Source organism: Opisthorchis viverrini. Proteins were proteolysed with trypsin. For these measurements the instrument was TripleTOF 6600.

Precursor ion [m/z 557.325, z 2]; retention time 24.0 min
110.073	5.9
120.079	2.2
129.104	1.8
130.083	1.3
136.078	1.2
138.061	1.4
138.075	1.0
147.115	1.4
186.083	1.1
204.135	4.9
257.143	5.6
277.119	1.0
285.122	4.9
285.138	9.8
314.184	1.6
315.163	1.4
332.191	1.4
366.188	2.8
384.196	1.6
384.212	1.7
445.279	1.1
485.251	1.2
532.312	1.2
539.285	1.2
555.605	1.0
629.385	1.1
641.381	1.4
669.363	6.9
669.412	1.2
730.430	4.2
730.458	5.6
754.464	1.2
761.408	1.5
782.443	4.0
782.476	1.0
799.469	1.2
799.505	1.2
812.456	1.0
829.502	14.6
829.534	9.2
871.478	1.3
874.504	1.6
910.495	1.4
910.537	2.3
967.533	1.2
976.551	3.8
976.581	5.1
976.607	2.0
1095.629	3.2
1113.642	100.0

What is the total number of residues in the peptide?
The peptide has 10 residues.

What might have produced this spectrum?
#1 HFVTALLQGK (0.99)

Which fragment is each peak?
1113.642 precursor
829.502 y8
285.138 b2
669.363 b6
110.073 imm H
257.143 a2
730.458 y7
976.581 y9
204.135 y2
782.443 b7
366.188 b3-H2O
120.079 imm F
314.184 y3-H2O
384.196 b3
332.191 y3
147.115 y1
315.163 y3-NH3
967.533 b9
485.251 b4
754.464 a7
445.279 y4